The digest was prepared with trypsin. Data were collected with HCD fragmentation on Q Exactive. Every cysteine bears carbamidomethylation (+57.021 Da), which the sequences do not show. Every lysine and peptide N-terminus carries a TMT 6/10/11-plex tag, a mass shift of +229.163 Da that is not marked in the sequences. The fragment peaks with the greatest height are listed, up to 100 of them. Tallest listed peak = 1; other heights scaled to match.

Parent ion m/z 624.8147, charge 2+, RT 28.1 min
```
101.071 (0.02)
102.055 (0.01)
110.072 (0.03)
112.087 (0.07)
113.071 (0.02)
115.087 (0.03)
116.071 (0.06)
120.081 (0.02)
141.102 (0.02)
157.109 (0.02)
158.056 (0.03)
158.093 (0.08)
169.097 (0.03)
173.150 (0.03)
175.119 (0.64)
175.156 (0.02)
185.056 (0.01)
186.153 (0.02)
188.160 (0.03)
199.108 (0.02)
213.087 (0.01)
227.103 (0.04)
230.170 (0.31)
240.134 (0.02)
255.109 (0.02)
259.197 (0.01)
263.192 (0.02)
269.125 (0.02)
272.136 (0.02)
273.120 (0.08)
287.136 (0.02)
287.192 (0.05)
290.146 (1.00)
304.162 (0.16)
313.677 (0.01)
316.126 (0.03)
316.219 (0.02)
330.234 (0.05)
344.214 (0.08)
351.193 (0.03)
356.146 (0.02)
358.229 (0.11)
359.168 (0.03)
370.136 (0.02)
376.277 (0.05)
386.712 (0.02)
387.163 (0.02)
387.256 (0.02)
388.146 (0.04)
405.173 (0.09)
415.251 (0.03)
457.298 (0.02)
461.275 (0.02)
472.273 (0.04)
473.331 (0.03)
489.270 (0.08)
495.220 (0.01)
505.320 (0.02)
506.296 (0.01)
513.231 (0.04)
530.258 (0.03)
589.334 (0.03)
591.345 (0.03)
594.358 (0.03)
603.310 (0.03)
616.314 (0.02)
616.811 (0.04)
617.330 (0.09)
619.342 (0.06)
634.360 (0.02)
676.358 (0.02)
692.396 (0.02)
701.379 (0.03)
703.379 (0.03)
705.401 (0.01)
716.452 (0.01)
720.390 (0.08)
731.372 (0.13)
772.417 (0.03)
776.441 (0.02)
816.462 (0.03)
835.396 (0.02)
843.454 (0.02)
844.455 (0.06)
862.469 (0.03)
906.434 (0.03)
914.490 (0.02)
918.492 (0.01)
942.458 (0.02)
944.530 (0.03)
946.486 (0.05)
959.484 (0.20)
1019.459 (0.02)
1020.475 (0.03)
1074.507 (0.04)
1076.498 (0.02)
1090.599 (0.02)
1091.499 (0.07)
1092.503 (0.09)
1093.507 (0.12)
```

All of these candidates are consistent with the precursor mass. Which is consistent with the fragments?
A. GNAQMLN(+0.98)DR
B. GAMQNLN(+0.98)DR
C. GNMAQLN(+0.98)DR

(B)
Matched ions (b and y): 9 for A, 11 for B and 9 for C.

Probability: 0.99
Matched peaks: 175.119 -> y1, 290.146 -> y2, 405.173 -> y3, 287.192 -> b1, 358.229 -> b2, 489.270 -> b3, 617.330 -> b4, 731.372 -> b5, 844.455 -> b6, 959.484 -> b7, 1074.507 -> b8, 157.109 -> y1-H2O, 158.093 -> y1-NH3, 272.136 -> y2-H2O, 273.120 -> y2-NH3, 387.163 -> y3-H2O, 388.146 -> y3-NH3, 942.458 -> b7-NH3, 259.197 -> a1, 330.234 -> a2, 461.275 -> a3, 589.334 -> a4, 703.379 -> a5, 816.462 -> a6, 101.071 -> Q immonium, 112.087 -> R-NH3 immonium, 230.170 -> cleaved tag